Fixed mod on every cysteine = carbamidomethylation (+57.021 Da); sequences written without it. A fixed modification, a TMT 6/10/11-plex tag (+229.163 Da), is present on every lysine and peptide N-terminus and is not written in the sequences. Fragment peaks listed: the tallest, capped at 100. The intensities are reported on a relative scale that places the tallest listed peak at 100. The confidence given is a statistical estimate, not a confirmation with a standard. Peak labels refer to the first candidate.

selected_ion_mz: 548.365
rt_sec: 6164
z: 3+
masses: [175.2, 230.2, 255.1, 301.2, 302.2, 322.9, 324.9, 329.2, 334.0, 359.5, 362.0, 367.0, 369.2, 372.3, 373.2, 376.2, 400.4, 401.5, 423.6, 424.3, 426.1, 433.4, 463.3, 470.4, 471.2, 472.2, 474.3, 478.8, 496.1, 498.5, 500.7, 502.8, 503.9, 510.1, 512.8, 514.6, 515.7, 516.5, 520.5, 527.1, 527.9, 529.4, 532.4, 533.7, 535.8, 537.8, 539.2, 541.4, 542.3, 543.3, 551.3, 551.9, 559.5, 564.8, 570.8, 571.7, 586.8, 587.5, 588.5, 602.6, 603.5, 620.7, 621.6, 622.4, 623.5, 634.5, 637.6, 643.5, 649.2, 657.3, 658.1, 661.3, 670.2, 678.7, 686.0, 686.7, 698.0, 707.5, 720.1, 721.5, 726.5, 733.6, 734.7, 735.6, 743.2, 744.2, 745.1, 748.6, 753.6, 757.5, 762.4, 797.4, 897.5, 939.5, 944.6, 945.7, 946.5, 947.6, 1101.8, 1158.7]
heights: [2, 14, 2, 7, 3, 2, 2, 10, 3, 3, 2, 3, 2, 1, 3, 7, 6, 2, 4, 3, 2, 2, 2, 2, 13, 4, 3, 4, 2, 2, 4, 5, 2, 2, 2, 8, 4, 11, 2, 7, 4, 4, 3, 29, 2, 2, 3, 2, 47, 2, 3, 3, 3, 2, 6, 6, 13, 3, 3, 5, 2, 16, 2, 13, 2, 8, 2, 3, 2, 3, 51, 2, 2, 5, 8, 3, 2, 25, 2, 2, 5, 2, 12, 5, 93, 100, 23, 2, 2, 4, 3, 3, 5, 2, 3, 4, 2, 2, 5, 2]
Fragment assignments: 301.2: a1, 329.2: b1, 376.2: y1, 400.4: b2, 401.5: b2 iso1, 471.2: b3, 472.2: b3 iso1, 502.8: y5++, 542.3: b4, 543.3: b4 iso1, 586.8: y7++, 622.4: y8++, 634.5: b9++, 658.1: y9++, 733.6: y2, 797.4: b7, 1101.8: y6
Proposed peptide: VAAAPGTLKK (confident, 99%)
PTMs: only the fixed ones; Formula: C67[13C]12H138N15[15N]3O18; Explained intensity: 27%; Measured neutral mass: 1642.073 Da; Order not shown by the fragments: G6-T7

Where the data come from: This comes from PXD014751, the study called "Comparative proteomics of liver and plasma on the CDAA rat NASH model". The specimen is from Rattus norvegicus. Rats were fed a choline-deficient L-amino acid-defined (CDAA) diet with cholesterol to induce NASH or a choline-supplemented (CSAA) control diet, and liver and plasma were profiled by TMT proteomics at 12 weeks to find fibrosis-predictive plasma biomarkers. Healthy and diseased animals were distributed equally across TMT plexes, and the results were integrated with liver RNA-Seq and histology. Experimental condition: strain: Han Wistar (RjHan:WI); time: 12 weeks on diet; diet: CDAA and CSAA animals mixed in one TMT plex. Protein digestion was performed with trypsin. Acquisition details: instrument Orbitrap Fusion Lumos, fragmentation CID. The fragment scans are low resolution (about ±0.5 m/z).